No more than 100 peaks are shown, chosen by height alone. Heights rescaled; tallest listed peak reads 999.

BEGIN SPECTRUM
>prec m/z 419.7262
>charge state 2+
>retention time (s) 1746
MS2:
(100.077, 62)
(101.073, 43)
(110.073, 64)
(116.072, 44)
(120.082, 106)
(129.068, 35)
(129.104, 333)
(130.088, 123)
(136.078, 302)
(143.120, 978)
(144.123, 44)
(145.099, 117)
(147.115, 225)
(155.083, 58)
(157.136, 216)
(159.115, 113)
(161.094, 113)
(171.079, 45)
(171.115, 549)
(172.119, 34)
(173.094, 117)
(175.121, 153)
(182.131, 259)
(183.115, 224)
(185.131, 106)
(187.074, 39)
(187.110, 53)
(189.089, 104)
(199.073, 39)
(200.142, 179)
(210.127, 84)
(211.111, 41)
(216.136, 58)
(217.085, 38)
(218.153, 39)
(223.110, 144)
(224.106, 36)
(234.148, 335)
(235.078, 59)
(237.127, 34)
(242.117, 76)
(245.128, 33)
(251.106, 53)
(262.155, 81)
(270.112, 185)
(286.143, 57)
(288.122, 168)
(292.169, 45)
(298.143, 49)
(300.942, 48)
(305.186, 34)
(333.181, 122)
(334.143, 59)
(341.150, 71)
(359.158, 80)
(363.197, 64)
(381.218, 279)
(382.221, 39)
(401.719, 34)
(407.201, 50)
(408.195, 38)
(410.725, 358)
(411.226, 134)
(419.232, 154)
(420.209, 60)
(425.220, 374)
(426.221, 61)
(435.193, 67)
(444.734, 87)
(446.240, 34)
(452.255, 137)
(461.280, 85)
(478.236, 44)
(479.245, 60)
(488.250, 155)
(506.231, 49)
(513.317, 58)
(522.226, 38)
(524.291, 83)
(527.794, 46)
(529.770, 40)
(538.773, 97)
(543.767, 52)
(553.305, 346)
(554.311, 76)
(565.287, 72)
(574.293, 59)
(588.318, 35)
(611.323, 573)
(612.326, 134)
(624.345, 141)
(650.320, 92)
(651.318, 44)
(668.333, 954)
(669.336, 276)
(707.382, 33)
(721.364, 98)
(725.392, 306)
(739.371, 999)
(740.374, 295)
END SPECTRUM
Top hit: VADTAFSK
Confidence in the match: confident, 99%
PTMs: none | Elemental formula: C37H59N9O13 | Precursor mass error: +17.4 ppm | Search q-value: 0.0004 | Measured neutral mass: 837.438 Da | Residues the ladder does not order: none
What each peak is: 739.371 y7, 143.120 a2, 668.333 y6, 171.115 b2, 553.305 y5, 234.148 y2, 129.104 y1-H2O, 740.374 y7 M+1, 381.218 y3, 669.336 y6 M+1, 147.115 y1, 270.112 int. ADT-H2O, 288.122 int. ADT, 452.255 y4, 130.088 y1-NH3, 173.094 int. TA, 145.099 int. TA-CO, 120.082 immonium F, 189.089 int. DT-CO, 721.364 y7-H2O, 650.320 y6-H2O, 359.158 int. ADTA, 554.311 y5 M+1, 435.193 int. DTAF, 216.136 y2-H2O, 155.083 int. TA-H2O, 286.143 b3, 407.201 int. TAFS, 144.123 a2 M+1, 187.074 int. AD, 199.073 int. DT-H2O, 382.221 y3 M+1, 217.085 int. DT, 172.119 b2 M+1

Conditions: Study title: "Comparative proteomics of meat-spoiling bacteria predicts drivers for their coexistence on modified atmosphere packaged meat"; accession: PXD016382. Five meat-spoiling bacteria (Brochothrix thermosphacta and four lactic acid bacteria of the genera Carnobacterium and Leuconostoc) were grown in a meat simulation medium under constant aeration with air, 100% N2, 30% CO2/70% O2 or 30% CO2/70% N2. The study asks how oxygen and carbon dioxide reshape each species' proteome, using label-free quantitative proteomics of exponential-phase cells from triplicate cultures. For digestion, trypsin was used. Fragmentation by HCD; spectra measured on Q Exactive HF-X.